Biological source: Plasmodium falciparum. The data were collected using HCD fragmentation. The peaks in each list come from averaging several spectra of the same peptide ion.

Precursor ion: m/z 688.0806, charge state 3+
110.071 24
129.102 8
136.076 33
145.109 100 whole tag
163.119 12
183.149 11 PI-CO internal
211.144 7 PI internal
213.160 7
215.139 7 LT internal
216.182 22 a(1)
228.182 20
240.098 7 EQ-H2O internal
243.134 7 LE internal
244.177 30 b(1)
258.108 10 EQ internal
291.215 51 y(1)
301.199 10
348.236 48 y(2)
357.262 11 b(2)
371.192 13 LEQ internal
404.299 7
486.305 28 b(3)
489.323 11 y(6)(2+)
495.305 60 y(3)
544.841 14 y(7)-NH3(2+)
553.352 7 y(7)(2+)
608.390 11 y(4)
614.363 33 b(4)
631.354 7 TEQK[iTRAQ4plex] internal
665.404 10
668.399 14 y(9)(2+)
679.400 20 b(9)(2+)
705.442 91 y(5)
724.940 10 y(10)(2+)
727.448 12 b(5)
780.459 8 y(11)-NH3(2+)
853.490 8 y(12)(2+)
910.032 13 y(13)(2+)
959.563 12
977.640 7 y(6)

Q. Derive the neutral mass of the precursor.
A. 2061.220 Da = 3 × (m/z − 1.00728).

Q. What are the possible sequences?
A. [iTRAQ4plex]-VLEQLTEQK[iTRAQ4plex]PIFGK[iTRAQ4plex] - 99%